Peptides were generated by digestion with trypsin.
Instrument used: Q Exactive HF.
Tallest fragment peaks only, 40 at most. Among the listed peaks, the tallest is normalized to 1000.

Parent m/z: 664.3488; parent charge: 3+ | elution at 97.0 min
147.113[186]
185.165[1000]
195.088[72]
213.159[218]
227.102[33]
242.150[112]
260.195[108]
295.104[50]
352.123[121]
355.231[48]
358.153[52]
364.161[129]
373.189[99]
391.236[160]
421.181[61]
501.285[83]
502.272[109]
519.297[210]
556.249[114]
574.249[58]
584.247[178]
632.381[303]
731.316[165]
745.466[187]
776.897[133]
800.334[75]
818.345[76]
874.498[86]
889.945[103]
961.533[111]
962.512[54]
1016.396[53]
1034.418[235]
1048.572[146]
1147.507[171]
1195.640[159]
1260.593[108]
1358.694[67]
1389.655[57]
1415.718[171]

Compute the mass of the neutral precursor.
Subtract 1.00728 from the m/z and multiply the result by 3: 1990.025 Da.

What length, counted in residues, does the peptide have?
Peptide length = 17 residues.

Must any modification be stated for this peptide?
No, none.

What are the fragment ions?
185.165: a2; 632.381: y5; 213.159: b2; 519.297: y4; 745.466: y6; 147.113: y1; 584.247: internal PEHGY; 1415.718: y12; 731.316: internal PEHGYF; 391.236: y3; 1195.640: y10; 1048.572: y9; 776.897: y13++; 364.161: internal PEH; 242.150: internal IQ; 961.533: y8; 502.272: y4-NH3; 260.195: y2; 889.945: y15++; 373.189: internal IQM; 874.498: y7; 501.285: y4-H2O; 195.088: internal HG; 1358.694: y11; 421.181: internal PEHG; 358.153: internal HGY; 355.231: internal IIQ; 227.102: internal PE

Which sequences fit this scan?
VIPEHGYFSSEIIQMLK
Reliability: 99%

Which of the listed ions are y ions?
y1, y2, y3, y4, y5, y6, y7, y8, y9, y10, y11, y12, y13 and y15.

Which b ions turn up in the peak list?
b2.

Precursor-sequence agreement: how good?
The theoretical m/z is 664.3484, which gives an error of +0.6 ppm.